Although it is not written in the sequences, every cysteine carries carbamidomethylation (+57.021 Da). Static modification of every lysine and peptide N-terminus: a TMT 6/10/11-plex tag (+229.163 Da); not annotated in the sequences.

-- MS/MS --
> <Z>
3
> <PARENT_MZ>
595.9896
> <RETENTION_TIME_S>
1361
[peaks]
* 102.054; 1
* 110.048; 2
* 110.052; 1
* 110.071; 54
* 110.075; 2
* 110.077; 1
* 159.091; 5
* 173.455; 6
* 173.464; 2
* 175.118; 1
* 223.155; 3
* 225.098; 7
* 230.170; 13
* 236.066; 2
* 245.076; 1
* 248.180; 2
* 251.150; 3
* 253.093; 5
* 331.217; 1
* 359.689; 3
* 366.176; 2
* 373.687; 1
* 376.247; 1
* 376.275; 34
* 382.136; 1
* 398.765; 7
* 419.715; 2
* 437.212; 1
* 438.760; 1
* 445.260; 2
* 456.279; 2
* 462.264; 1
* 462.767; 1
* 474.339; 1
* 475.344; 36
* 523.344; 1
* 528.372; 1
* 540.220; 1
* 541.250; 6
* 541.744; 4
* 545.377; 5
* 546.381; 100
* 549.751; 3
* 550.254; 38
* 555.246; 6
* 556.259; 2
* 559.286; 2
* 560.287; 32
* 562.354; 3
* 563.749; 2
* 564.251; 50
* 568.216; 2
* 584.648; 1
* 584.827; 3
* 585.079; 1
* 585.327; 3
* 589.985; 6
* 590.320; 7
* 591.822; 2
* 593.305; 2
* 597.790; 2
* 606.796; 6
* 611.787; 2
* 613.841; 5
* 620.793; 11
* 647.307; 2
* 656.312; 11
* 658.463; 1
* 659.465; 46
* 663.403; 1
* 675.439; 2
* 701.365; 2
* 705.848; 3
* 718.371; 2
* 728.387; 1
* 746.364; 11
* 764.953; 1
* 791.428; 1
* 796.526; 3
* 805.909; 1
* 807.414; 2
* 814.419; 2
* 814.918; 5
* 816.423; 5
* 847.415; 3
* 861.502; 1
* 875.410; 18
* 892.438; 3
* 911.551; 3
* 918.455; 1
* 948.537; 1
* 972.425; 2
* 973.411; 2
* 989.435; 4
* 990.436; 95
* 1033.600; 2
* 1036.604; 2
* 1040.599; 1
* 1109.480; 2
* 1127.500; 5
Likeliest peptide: TNDWEDHLAVK (secure)
Precursor error: +0.4 ppm
Intensity explained: 79%
Cleavages seen: 10 of 10
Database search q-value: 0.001
Measured neutral mass: 1784.947 Da
Termini: one end was not made by the enzyme
Residues whose order the peaks leave open: none
Ions assigned:
m/z 102.054: E immonium
m/z 110.071: H immonium
m/z 159.091: W immonium
m/z 223.155: int HL-CO
m/z 225.098: int DH-CO
m/z 230.170: cleaved tag
m/z 245.076: int ED
m/z 251.150: int HL
m/z 253.093: int DH
m/z 331.217: b1
m/z 366.176: int DHL
m/z 376.275: y1
m/z 382.136: int EDH
m/z 398.765: y5++
m/z 437.212: int DHLA
m/z 445.260: b2
m/z 456.279: y6++
m/z 475.344: y2
m/z 528.372: y3-H2O
m/z 546.381: y3
m/z 555.246: b7-H2O++
m/z 560.287: b3
m/z 564.251: b7++
m/z 568.216: int WEDH
m/z 589.985: precursor-H2O+++
m/z 590.320: precursor-H2O+++ 13C
m/z 611.787: b8-H2O++
m/z 613.841: y8++
m/z 620.793: b8++
m/z 647.307: b9-H2O++
m/z 656.312: b9++
m/z 659.465: y4
m/z 705.848: b10++
m/z 718.371: a4
m/z 746.364: b4
m/z 796.526: y5
m/z 847.415: a5
m/z 875.410: b5
m/z 911.551: y6
m/z 972.425: b6-H2O
m/z 973.411: b6-NH3
m/z 990.436: b6
m/z 1040.599: y7
m/z 1109.480: b7-H2O
m/z 1127.500: b7

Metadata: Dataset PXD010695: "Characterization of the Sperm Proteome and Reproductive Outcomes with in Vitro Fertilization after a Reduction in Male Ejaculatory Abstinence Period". In terms of species, the sample is from Homo sapiens. Recorded for this sample: material: sperm from semen; clinical group: normal. Cleavage enzyme: trypsin. Peptides were fragmented with HCD and the spectra were recorded on Orbitrap Fusion.